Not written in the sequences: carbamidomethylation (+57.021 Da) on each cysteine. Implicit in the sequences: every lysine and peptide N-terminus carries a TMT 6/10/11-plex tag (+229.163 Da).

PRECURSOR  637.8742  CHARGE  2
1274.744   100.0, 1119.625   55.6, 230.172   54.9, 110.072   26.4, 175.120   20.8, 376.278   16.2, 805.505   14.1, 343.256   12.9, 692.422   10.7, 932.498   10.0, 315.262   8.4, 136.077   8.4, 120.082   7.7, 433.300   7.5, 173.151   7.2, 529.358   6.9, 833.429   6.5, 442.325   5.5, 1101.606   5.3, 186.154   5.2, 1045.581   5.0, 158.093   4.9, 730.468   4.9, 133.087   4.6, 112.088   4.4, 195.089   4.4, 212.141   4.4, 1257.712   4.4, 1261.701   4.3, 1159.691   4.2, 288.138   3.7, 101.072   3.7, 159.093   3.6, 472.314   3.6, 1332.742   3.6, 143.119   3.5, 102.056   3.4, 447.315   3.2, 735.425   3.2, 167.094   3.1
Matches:
  LVSYLHGTR (almost certain)
PTMs: only the fixed ones
Precursor mass error: -0.6 ppm
Share of listed intensity explained: 63%
Bond coverage: 6 of 8
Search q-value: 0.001
Source protein: Elongation factor Ts (tsf, Q0KA17)
Position in protein: 150-158
Annotated peaks: 1274.744 [precursor]; 230.172 [intact tag]; 110.072 [immonium H]; 175.120 [y1]; 805.505 [b5]; 343.256 [b1]; 692.422 [b4]; 932.498 [y8]; 315.262 [a1]; 136.077 [immonium Y]; 529.358 [b3]; 833.429 [y7]; 442.325 [b2]; 158.093 [y1-NH3]; 112.088 [immonium R-NH3]

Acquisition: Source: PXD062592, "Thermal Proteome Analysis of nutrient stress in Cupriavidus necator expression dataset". Taxon: Cupriavidus necator H16. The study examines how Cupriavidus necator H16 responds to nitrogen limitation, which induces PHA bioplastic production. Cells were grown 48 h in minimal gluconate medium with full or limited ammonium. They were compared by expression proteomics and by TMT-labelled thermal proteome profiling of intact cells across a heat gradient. Sample conditions: strain: H16; material: cells. For digestion, trypsin was used. Instrument = Q Exactive. Note that fragments of known charge are reported as if singly charged.